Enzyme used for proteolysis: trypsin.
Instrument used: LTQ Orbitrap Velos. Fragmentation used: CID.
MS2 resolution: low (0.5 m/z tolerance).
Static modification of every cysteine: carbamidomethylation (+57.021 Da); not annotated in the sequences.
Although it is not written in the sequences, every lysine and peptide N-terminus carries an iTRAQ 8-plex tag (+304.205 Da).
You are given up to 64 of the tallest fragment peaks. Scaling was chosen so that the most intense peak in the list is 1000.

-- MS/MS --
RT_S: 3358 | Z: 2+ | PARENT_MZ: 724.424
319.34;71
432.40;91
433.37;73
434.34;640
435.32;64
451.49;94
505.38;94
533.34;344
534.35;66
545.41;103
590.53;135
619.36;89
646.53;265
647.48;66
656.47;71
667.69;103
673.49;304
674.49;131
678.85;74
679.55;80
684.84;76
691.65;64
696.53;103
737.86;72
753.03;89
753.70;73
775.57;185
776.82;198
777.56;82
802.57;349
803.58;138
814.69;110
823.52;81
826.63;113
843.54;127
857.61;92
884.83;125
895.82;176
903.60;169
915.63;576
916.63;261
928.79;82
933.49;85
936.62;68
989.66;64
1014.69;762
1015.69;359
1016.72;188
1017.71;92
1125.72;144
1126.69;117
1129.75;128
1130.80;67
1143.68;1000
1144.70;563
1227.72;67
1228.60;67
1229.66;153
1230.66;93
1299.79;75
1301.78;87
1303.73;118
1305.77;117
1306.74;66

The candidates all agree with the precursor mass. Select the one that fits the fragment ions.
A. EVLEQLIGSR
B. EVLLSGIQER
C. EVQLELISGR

Candidate A, EVLEQLIGSR. How many b and y ions match? 14 for A, 11 for B and 11 for C.

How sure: confident, 99%
Annotation:
ion	m/z
y9	1014.69
b1	434.34
y8	915.63
y9 isotope	1015.69
y7	802.57
b2	533.34
y6	673.49
b3	646.53
y8 isotope	916.63
b6	1016.72
b4	775.57
b5	903.60
y7 isotope	803.58
y6 isotope	674.49
b7	1129.75
y5	545.41
a2	505.38
b6 isotope	1017.71
y4	432.40
y6-NH3	656.47
y3	319.34
b7 isotope	1130.80
b2 isotope	534.35
b3 isotope	647.48
b1 isotope	435.32